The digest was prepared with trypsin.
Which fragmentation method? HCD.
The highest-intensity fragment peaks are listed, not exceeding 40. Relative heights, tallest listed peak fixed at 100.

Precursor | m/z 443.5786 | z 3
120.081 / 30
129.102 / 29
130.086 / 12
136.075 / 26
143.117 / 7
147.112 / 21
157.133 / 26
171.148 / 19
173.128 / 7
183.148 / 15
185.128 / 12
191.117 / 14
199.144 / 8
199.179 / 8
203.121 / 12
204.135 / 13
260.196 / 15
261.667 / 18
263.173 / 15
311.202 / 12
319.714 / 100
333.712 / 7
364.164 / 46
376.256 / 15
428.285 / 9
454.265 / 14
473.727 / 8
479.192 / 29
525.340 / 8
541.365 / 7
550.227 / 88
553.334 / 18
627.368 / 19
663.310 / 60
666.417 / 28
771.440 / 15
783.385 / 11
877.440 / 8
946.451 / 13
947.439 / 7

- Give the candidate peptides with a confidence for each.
  PLKDVIIADC[Carbamidomethyl]GK
Match probability: 99%
Runners-up: none close

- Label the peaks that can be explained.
  y5 550.227, y6 663.310, y3 364.164, y4 479.192, y1-18 129.102, b6 666.417, int. IA-28 157.133, y1 147.112, b5 553.334, a2 183.148, b4 454.265, y2 204.135, int. IA 185.128, y1-17 130.086, a5 525.340, b6(2+) 333.712

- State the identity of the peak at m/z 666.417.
  Ion b6 is the peak at m/z 666.417: the first 6 residues (PLKDVI), charge 1+.

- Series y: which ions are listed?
  y1, y2, y3, y4, y5 and y6.